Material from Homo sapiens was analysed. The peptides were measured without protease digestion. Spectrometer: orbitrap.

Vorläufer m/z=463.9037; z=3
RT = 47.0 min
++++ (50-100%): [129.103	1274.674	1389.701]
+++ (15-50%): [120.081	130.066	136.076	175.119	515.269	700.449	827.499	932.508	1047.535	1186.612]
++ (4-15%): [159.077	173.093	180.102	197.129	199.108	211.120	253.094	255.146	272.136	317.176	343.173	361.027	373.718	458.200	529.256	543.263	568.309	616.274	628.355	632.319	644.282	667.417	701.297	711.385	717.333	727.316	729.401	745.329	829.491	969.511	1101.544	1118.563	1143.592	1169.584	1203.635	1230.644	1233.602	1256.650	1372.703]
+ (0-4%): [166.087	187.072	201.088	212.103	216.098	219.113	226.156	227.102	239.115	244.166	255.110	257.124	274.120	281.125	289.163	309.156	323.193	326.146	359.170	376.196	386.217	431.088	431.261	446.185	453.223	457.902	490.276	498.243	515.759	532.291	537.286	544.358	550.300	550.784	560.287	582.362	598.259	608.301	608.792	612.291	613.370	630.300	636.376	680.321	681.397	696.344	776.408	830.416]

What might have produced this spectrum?
DARDWTISRNR
Posterior probability: 99%

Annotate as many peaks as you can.
159.077  a2
175.119  y1
187.072  b2
272.136  y2-NH3
289.163  y2
323.193  y5++
326.146  b3-NH3
343.173  b3
373.718  y6++
457.902  precursor-H2O+++
458.200  b4
515.269  y4-NH3
515.759  y8-NH3++
529.256  int(ARDW)
532.291  y4
608.301  b10++
628.355  y5-NH3
644.282  b5
717.333  a6
727.316  b6-H2O
729.401  y6-NH3
745.329  b6
932.508  y7
1047.535  y8
1101.544  b9
1186.612  y9-NH3
1203.635  y9
1274.674  y10
1389.701  precursor

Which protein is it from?
Isoleucine--tRNA ligase, cytoplasmic (IARS1, P41252), residues 451 to 461.